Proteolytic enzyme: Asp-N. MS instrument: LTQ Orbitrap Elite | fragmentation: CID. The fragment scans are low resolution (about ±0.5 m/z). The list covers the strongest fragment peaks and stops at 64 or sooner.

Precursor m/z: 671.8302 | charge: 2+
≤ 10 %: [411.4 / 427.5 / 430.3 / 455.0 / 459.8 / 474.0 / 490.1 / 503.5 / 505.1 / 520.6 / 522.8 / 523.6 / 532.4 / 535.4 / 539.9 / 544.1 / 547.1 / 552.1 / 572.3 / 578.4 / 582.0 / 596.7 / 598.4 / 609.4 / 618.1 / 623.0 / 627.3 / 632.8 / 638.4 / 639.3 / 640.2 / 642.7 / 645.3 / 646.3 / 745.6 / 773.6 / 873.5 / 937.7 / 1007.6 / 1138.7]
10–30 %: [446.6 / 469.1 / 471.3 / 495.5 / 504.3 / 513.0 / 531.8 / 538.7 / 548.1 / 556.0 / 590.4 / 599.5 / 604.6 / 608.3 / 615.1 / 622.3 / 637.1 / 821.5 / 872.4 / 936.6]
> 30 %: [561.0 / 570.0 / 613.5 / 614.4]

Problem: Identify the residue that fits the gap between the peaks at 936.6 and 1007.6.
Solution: It works out to 71.0, which fits alanine (A) (residue mass 71.0).

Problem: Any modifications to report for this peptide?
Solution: No, none to report.

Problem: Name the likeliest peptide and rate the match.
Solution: DRAKHGGVDAMSV
Match confidence: 99%

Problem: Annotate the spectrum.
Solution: 570.0 = b11²⁺, 613.5 = b12²⁺, 561.0 = b11-H2O²⁺, 504.3 = y5-H2O or b10²⁺, 471.3 = b4, 590.4 = b5-H2O, 936.6 = b9, 872.4 = y9, 821.5 = b8, 608.3 = b5, 1007.6 = b10, 873.5 = y9 M+1, 937.7 = b9 M+1, 1138.7 = b11

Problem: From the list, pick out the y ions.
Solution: y9.